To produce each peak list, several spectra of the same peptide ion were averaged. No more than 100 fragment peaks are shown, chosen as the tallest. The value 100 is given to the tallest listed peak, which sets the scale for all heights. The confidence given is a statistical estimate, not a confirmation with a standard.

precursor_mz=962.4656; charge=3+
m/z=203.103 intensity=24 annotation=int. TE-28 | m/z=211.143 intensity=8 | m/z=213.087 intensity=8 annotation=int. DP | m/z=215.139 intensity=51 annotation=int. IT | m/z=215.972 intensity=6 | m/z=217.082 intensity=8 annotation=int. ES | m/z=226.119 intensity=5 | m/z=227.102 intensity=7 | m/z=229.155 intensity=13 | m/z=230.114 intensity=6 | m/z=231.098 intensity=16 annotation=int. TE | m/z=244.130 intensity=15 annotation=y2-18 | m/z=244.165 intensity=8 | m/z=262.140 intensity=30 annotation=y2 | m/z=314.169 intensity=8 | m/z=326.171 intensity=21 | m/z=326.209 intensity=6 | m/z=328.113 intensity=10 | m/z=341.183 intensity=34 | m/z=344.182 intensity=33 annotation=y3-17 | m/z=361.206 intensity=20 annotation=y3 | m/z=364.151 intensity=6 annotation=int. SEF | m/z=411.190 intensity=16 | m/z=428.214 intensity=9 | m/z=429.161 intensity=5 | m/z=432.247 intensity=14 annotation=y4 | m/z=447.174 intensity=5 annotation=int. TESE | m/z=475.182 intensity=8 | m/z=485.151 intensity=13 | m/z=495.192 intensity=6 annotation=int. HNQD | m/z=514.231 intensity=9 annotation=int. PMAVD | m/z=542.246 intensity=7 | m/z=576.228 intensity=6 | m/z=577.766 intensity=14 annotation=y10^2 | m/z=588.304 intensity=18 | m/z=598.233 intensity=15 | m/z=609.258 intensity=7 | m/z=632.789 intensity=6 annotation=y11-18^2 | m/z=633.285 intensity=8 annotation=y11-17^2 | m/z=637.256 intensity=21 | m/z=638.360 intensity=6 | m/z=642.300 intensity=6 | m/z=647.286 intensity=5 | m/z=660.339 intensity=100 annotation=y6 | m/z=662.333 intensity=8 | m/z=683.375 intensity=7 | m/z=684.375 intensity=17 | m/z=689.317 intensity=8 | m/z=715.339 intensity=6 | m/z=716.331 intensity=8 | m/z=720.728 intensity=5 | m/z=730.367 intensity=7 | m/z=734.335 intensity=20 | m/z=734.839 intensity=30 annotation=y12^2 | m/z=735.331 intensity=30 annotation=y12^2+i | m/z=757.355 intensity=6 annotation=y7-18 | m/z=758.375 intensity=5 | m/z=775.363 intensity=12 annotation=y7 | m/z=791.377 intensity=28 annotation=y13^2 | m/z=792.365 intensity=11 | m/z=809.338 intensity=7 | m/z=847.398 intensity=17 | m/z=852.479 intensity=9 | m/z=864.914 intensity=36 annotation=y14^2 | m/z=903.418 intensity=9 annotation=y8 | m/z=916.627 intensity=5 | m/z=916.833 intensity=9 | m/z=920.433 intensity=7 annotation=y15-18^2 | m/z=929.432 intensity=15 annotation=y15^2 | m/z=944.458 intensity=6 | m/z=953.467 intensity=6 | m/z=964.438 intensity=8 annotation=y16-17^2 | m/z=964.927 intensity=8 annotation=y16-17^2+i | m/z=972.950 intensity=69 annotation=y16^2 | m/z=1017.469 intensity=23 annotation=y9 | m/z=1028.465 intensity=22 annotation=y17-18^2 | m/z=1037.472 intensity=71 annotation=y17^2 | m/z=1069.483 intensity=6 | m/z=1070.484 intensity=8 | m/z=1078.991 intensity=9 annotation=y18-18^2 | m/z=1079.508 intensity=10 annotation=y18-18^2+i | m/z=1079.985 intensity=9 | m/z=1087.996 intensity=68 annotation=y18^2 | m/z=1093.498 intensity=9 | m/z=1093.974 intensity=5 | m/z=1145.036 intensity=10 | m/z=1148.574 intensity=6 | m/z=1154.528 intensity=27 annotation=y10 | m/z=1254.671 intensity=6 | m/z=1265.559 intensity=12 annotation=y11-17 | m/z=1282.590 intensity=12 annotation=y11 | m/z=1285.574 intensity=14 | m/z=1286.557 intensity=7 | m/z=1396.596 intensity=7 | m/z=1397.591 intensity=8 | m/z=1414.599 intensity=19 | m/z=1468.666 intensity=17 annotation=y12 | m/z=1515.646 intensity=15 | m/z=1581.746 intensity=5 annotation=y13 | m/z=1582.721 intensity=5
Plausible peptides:
1. [Methylthio]-ARPARITESEFLWQHNQDPMAVDK, 99%
Mods: methylthio (MMTS) blocking on the N-terminus | Chemical formula: C125H193N37O38S2 | Intensity explained: 61% | Bonds covered: 16 of 23 | Residues whose order the peaks leave open: A1-I6, P19-M20, D23-K24

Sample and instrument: The sample derives from Escherichia coli. The data were collected using HCD fragmentation.